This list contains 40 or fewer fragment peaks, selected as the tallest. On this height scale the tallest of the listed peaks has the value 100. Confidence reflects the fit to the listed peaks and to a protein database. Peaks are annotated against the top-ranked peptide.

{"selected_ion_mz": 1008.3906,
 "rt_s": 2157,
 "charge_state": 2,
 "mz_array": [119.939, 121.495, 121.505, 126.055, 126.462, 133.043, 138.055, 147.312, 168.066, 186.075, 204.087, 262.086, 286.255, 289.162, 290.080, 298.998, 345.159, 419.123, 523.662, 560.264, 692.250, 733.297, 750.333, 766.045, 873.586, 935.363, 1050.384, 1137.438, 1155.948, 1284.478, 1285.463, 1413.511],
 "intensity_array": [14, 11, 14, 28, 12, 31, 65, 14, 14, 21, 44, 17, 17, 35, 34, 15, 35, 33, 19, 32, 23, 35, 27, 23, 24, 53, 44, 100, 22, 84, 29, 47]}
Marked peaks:
  289.162 y3
  733.297 y7
  935.363 y9
  1050.384 y10
  1137.438 y11
  1284.478 y12
  1413.511 y13
  345.159 b3
  419.123 internal-C(+57.02)EE
  133.043 imm C(cam)
Sequence: IAC(+57.02)EEEFSDSDEEGEGGR [90%]
Calculated mass: 2014.7698 Da
Bonds covered: 8 of 17
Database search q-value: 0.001
From protein: Histone deacetylase 1 (Hdac1, O09106)
Position in protein: 414-431
Taxon: Mus musculus
Measured neutral mass: 2014.767 Da

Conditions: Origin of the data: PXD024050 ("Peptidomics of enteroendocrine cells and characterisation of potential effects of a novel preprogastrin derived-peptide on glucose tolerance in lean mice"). The sample under study is from Mus musculus. Was there a digestion step? No, the peptides were measured without protease treatment. Spectra from Q Exactive.